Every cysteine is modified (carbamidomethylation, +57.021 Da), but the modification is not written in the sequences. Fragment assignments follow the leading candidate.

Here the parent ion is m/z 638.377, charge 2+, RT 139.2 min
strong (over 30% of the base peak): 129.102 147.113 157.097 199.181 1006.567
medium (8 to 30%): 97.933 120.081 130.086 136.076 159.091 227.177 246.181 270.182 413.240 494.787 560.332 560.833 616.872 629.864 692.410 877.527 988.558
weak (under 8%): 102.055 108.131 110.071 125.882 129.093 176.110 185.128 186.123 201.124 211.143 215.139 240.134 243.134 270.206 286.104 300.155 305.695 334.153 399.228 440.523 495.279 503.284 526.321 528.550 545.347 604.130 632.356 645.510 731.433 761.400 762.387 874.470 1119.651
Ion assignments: {"y1 +K": 147.113, "y2 +V": 246.181, "y4 +WL": 545.347, "y5 +F": 692.410, "y7 +GK": 877.527, "y8 +E": 1006.567, "y9 +L": 1119.651, "y9^2+": 560.332, "b1 +(+43.01)-L": 157.097, "b2 +L": 270.182, "b3 +E": 399.228, "y1-NH3": 130.086, "y8-H2O": 988.558, "y8-H2O^2+": 494.787, "y8-NH3^2+": 495.279, "a1": 129.102, "precursor-NH3^2+": 629.864, "int. GK": 186.123, "int. LE-CO": 215.139, "int. LE": 243.134, "int. LEG": 300.155, "int. FW": 334.153, "imm(E)": 102.055, "imm(F)": 120.081, "imm(W)": 159.091, "y9^2+ 13C": 560.833}
Best match: (+43.01)-LLEGKFWLVK
P(correct): 90%
PTMs: carbamylation on the N-terminus; Chemical formula: C63H98N14O14; Monoisotopic mass: 1274.7387 Da; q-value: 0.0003; Order not fixed by the main ion series: G4-K5, W7-L8

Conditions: Taxonomy: Nematostella vectensis. For digestion, trypsin was used. Run on Q Exactive, fragmented with HCD.